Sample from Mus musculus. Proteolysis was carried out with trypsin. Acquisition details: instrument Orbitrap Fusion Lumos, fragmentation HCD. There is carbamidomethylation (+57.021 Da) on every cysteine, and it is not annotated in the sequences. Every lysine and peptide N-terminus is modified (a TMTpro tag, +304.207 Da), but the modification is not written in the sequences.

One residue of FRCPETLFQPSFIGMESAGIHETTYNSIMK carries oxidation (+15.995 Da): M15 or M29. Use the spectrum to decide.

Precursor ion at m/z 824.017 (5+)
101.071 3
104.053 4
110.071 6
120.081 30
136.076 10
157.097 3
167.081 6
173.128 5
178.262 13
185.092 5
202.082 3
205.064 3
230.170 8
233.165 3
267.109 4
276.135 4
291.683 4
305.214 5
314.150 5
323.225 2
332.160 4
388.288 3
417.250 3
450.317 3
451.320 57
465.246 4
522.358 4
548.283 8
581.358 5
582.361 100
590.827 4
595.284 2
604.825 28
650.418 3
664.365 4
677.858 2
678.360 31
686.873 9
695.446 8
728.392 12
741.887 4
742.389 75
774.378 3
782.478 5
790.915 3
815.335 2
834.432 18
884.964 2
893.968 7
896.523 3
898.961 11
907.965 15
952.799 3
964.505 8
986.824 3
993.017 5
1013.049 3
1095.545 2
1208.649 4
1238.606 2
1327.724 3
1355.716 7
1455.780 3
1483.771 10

y2+ at 582.361, y3+ at 695.446 and y4+ at 782.478: consistent with M15, not with M29. The position is M15, as in FRCPETLFQPSFIGM(+15.99)ESAGIHETTYNSIMK.

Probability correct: 99%
Peak labels: 101.07 is imm(Q), 104.05 is imm(M), 110.07 is imm(H), 120.08 is imm(F), 136.08 is imm(Y), 157.10 is int(PS-CO), 167.08 is int(PS-H2O), 185.09 is int(PS), 202.08 is int(NS), 205.06 is int(GM(+15.99)), 267.11 is int(HE), 276.14 is int(FQ), 291.68 is y2++, 305.21 is intact tag, 314.15 is int(PSF-H2O), 332.16 is int(PSF), 451.32 is y1+, 548.28 is b6++, 582.36 is y2+, 604.83 is b7++, 678.36 is b8++, 695.45 is y3+, 742.39 is b9++, 782.48 is y4+, 790.92 is b10++, 834.43 is b11++, 884.96 is y13++, 896.52 is y5+, 898.96 is b12-H2O++, 907.97 is b12++, 964.51 is b13++, 993.02 is b14++, 1208.65 is b7+, 1238.61 is b19++, 1327.72 is a8+, 1355.72 is b8+, 1455.78 is a9+, 1483.77 is b9+